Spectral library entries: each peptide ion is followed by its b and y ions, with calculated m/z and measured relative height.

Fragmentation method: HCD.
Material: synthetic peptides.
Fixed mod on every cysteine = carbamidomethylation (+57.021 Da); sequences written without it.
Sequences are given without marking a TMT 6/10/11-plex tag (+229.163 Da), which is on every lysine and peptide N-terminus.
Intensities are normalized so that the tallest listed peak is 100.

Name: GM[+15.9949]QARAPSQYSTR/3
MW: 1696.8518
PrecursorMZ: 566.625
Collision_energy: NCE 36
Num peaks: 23
175.119 61 y1
276.167 5 y2
287.192 5 b1
395.216 17 b5 2+
419.706 35 y7 2+
430.734 5 b6 2+
434.227 8 b2
455.225 8 y8 2+
522.777 5 b8 2+
526.262 22 y4
533.275 7 y9 2+
562.286 30 b3
568.794 20 y10 2+
586.806 28 b9 2+
632.823 33 y11 2+
633.323 25 b4
654.321 21 y5
668.337 11 b10 2+
711.854 13 b11 2+
741.353 30 y6
762.377 11 b12 2+
838.405 100 y7
909.442 49 y8

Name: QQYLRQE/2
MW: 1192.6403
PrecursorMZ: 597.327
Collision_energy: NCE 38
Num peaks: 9
276.119 15 y2
358.229 51 b1
432.220 15 y3
459.772 84 b5 2+
486.287 72 b2
523.801 17 b6 2+
649.351 100 b3
762.435 66 b4
836.426 35 y6

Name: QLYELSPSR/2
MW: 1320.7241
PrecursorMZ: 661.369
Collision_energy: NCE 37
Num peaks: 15
175.119 52 y1
262.151 2 y2
358.229 78 b1
359.204 23 y3
446.236 16 y4
471.313 51 b2
559.320 47 y5
634.376 40 b3
688.362 15 y6
763.419 100 b4
851.426 36 y7
876.503 39 b5
963.535 36 b6
964.510 56 y8
1060.588 1 b7

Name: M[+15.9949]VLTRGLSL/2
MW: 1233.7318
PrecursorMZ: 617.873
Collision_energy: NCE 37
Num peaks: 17
132.102 19 y1
219.134 100 y2
377.206 32 b1
389.239 2 y4
423.757 16 b5 2+
452.268 5 b6 2+
476.274 16 b2
508.810 10 b7 2+
545.341 26 y5
552.326 13 b8 2+
589.358 24 b3
646.388 23 y6
690.406 13 b4
759.472 32 y7
858.541 55 y8
903.528 10 b6
1016.612 73 b7

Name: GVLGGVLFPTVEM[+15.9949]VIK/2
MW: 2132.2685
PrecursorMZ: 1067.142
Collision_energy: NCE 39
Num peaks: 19
287.192 37 b1
376.276 100 y1
386.260 83 b2
489.360 47 y2
499.344 45 b3
556.366 23 b4
581.341 2 y8 2+
588.428 18 y3
613.387 53 b5
712.456 71 b6
735.464 3 y4
825.540 73 b7
864.506 2 y5
972.608 53 b8
1161.675 6 y8
1170.708 3 b10
1269.777 3 b11
1308.744 1 y9
1398.819 2 b12

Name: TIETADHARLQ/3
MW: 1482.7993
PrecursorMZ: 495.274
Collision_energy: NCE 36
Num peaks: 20
147.076 42 y1
260.160 7 y2
312.682 70 y5 2+
331.218 28 b1
370.196 14 y6 2+
405.714 14 y7 2+
416.262 15 y3
444.302 65 b2
456.238 11 y8 2+
487.299 99 y4
499.261 11 b7 2+
573.345 100 b3
612.830 18 b9 2+
624.358 68 y5
669.372 8 b10 2+
674.392 46 b4
739.385 45 y6
745.429 15 b5
810.422 17 y7
860.456 61 b6

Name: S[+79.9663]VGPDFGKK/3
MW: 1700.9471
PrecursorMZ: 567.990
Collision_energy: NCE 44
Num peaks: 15
367.270 4 y2 2+
376.276 52 y1
395.781 14 y3 2+
397.169 24 b1
469.315 100 y4 2+
526.829 7 y5 2+
553.258 5 b3
575.355 21 y6 2+
603.866 33 y7 2+
653.400 11 y8 2+
765.338 2 b5
790.555 5 y3
937.624 4 y4
1149.703 4 y6
1206.725 3 y7

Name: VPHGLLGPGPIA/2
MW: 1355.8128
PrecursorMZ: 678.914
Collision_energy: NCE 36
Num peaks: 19
203.139 14 y2
300.192 53 y3
329.239 93 b1
357.213 19 y4
423.774 36 b6 2+
426.291 9 b2
452.284 84 b7 2+
454.266 53 y5
500.811 10 b8 2+
511.287 33 y6
529.321 76 b9 2+
563.350 23 b3
620.372 78 b4
624.372 9 y7
733.456 88 b5
846.540 74 b6
903.561 100 b7
1028.589 8 y11
1057.636 36 b9

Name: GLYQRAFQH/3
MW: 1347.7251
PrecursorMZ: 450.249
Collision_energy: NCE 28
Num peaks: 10
156.077 36 y1
400.276 6 b2
424.253 5 b5 2+
459.772 5 b6 2+
502.241 2 y4
533.306 19 b7 2+
563.339 5 b3
597.335 100 b8 2+
691.398 2 b4
1065.604 2 b7

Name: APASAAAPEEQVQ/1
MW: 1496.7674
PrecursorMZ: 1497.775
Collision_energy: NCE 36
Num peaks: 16
147.076 7 y1
246.145 6 y2
301.207 69 b1
398.260 8 b2
469.297 15 b3
556.329 40 b4
627.366 71 b5
698.403 100 b6
729.341 8 y6
769.441 53 b7
800.378 2 y7
866.493 1 b8
995.536 6 b9
1124.578 7 b10
1252.637 5 b11
1351.706 1 b12

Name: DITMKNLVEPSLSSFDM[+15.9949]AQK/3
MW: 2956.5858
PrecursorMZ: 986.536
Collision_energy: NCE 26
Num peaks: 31
345.197 5 b1
376.276 14 y1
458.281 5 b2
504.334 5 y2
524.317 5 b5 2+
575.371 5 y3
581.339 5 b6 2+
637.881 16 b7 2+
687.415 38 b8 2+
722.407 11 y4
728.371 22 y11 2+
751.936 100 b9 2+
792.892 5 y12 2+
800.463 3 b10 2+
837.434 8 y5
843.979 11 b11 2+
900.521 19 b12 2+
944.037 16 b13 2+
984.502 3 y6
1061.087 5 b15 2+
1071.534 5 y7
1118.600 16 b16 2+
1158.566 11 y8
1192.118 3 b17 2+
1227.637 3 b18 2+
1291.666 5 b19 2+
1307.205 3 y19 2+
1373.823 5 b8
1455.735 22 y11
1502.865 11 b9
1584.778 5 y12

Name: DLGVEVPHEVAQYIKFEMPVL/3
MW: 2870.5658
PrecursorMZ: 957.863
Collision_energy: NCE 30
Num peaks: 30
231.170 3 y2
328.223 45 y3
345.197 5 b1
458.281 2 b2
459.264 13 y4
515.303 2 b3
538.801 42 b8 2+
603.322 100 b9 2+
614.371 8 b4
652.856 78 b10 2+
688.375 57 b11 2+
735.375 3 y6
743.414 39 b5
752.404 56 b12 2+
833.936 43 b13 2+
842.482 72 b6
890.478 17 b14 2+
1015.553 11 y15 2+
1069.107 19 b15 2+
1076.594 3 b8
1092.632 16 y7
1142.641 6 b16 2+
1205.717 15 y8
1207.162 35 b17 2+
1207.653 32 y19 2+
1272.682 37 b18 2+
1368.780 12 y9
1496.838 9 y10
1567.876 10 y11
1666.944 4 y12

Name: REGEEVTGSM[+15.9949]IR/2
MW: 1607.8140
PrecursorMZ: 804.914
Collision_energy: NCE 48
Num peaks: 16
175.119 100 y1
288.203 29 y2
386.271 22 b1
465.248 6 b6 2+
515.772 5 b7 2+
522.270 4 y4
544.283 13 b8 2+
572.335 3 b3
579.292 8 y5
587.799 15 b9 2+
701.378 19 b4
830.421 21 b5
929.489 5 b6
1030.537 10 b7
1087.558 3 b8
1174.590 5 b9